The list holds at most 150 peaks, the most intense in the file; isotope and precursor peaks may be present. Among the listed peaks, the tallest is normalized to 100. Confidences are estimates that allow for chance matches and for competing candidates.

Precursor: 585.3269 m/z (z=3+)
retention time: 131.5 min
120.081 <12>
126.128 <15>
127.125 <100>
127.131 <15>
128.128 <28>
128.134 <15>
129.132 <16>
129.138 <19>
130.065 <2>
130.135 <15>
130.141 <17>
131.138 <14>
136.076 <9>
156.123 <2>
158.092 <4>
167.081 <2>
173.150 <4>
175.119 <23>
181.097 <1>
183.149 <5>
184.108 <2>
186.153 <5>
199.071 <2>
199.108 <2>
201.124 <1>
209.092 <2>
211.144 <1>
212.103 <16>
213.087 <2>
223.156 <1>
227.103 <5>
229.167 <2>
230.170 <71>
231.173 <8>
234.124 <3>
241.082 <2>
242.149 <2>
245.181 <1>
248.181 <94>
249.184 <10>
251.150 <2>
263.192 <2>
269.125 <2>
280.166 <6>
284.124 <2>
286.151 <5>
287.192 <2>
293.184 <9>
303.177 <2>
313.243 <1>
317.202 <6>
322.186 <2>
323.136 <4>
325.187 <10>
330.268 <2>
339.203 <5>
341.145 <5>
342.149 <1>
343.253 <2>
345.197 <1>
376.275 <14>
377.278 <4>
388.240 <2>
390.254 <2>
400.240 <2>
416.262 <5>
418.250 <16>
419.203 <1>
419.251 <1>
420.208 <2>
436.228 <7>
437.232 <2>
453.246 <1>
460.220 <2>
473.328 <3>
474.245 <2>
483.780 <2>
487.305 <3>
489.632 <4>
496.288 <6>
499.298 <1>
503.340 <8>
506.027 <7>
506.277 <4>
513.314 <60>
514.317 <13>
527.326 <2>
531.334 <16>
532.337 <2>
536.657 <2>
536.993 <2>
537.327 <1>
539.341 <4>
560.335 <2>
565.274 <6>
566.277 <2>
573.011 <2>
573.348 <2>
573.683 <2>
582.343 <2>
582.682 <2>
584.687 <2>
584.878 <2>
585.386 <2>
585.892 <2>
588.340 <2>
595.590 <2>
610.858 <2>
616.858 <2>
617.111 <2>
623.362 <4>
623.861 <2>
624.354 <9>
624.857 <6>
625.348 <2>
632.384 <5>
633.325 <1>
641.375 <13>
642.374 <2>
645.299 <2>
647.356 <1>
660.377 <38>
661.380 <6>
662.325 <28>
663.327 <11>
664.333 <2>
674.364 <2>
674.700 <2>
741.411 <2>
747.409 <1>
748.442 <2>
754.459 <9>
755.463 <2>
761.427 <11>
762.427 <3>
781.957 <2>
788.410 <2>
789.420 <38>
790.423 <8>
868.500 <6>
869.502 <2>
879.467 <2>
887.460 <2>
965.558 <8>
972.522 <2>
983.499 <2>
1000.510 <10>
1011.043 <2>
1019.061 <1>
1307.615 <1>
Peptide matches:
1. (+229.16)-STLEEPNLQPLQR (0.99)
Share of listed intensity explained: 62%; Cleavages seen: 12 of 12; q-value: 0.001; From protein: Coiled-coil domain-containing protein 80 (CCDC80, Q76M96); Species: Homo sapiens; Order taken from the database: none
Interpreted peaks: reporter = 127.125; whole tag = 230.170; y4 = 513.314; b5 = 789.420; b4 = 660.377; reporter = 128.128; y1 = 175.119; reporter = 129.138; reporter = 130.141; b3 = 531.334; reporter = 129.132; b2 = 418.250; reporter = 130.135; reporter = 126.128; reporter = 128.134; reporter = 127.131; reporter = 131.138; y5 = 641.375; y4 13C = 514.317; a5 = 761.427; int PNL = 325.187; b7 = 1000.510; y6 = 754.459; whole tag 13C = 231.173; b5 13C = 790.423; a3 = 503.340; y8 = 965.558; b1 = 317.202; y4-NH3 = 496.288; y7 = 868.500; b4 13C = 661.380; y2-NH3 = 286.151; y3 = 416.262; int LQP = 339.203; a4 = 632.384; int EPN = 341.145; y1-NH3 = 158.092; int EPN-H2O = 323.136; a5 13C = 762.427; y5 13C = 642.374; a2 = 390.254; b3 13C = 532.337; y2 = 303.177; b2-H2O = 400.240; y6 13C = 755.463; a7 = 972.522; y7 13C = 869.502; int PNLQ = 453.246; b2 13C = 419.251; int EPN 13C = 342.149

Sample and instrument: The sample is from Homo sapiens. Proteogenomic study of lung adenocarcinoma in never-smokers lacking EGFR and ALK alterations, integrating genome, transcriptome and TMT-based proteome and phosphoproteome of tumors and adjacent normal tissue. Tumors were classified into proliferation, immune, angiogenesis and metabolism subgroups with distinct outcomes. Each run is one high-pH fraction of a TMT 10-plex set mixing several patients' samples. Experimental condition: material: lung tissue; clinical group: never-smoker lung adenocarcinoma without EGFR or ALK alteration; extract: tryptic peptides, high-pH reversed-phase fraction, global proteome; fraction: 2. The peptides result from digestion with trypsin. The instrument was Q Exactive, and the fragmentation method was HCD.